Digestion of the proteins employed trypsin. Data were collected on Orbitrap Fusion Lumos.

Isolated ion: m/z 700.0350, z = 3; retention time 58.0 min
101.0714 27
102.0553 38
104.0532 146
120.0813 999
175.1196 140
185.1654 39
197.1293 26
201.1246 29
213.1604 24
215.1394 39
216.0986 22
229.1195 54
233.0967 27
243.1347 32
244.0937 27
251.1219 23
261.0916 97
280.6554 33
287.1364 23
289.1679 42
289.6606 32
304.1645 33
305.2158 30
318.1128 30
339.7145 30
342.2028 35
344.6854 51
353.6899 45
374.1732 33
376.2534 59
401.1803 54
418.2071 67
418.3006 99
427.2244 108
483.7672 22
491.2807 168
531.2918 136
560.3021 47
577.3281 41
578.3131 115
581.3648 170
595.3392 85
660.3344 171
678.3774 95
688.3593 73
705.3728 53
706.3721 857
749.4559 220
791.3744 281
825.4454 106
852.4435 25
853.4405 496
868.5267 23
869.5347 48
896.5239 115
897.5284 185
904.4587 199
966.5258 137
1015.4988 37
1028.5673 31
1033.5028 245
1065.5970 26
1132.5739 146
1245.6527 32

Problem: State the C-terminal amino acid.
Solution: R, arginine.

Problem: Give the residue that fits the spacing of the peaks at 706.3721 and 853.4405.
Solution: The step is 147.0684; phenylalanine (F) has residue mass 147.0684 and matches it.

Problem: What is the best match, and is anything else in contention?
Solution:
1. [+304.2071]-ADSQFLVEIMEINER (99%)

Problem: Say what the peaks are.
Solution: 120.0813 Imm-F | 706.3721 b4 | 853.4405 b5 | 791.3744 y6 | 1033.5028 y8 | 904.4587 y7 | 660.3344 y5 | 491.2807 b2 | 104.0532 Imm-M | 1132.5739 y9 | 175.1196 y1 | 966.5258 b6 | 531.2918 y4 | 578.3131 b3 | 825.4454 a5 | 261.0916 internal ME | 678.3774 a4 | 688.3593 b4-H2O | 418.2071 y3 | 376.2534 b1 | 401.1803 y3-NH3 | 229.1195 internal VE | 560.3021 b3-H2O | 215.1394 internal EI-CO | 185.1654 internal LV-CO | 102.0553 Imm-E | 1015.4988 y8-H2O | 342.2028 internal LVE | 374.1732 internal EIM | 304.1645 y2 | 1245.6527 y10 | 243.1347 internal EI | 305.2158 intact tag | 201.1246 internal VE-CO | 233.0967 internal ME-CO | 244.0937 internal NE | 101.0714 Imm-Q | 1065.5970 b7 | 213.1604 internal LV | 287.1364 y2-NH3 | 216.0986 internal SQ

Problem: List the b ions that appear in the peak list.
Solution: b1, b2, b3, b4, b5, b6 and b7.